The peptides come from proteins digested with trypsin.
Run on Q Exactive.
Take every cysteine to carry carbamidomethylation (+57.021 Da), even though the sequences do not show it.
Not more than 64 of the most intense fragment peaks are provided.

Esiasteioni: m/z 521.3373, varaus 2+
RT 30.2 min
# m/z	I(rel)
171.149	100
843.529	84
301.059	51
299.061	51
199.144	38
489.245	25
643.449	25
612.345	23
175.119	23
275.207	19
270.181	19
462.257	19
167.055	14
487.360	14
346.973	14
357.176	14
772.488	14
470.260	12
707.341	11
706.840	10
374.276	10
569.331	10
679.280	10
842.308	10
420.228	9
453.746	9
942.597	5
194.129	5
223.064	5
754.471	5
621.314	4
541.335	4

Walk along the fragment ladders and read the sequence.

The precursor at m/z 521.3373, charge 2+, has a neutral mass of 1040.660 Da.

Start at 19.018 (water plus a proton) and follow the y series from the C-terminus:
y2 275.207: +256.189 = perhaps K + K
y3 374.276: +99.069 = V
y4 487.360: +113.084 = L/I
y? 643.449: +156.089 = perhaps R, or G + V (order unknown)
y? 772.488: +129.039 = E
y? 843.529: +71.041 = A
y? 942.597: +99.068 = V
Gap from the last y ion to MH+: 99.07 = V

From the N-terminus, the b series, with one proton (1.007) as its origin:
b2 199.144: +198.137 = perhaps V + V
b3 270.181: +71.037 = A

These steps get as far as VVAE<gap 156.089>LV<gap 256.189>, leaving the gaps open. Mass does not tell L from I, so L stands for either.

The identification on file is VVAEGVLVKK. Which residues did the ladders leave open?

156.089 Da is GV, whose residues add up to 156.090.
256.189 Da is KK, whose residues add up to 256.190.
Peptide mass: 1040.659 Da (calculated).

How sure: almost certain, 99%
Annotation:
171.149 a2
843.529 y8
199.144 b2
643.449 y6
275.207 y2
270.181 b3
487.360 y4
357.176 int(VAEG)
772.488 y7
374.276 y3
942.597 y9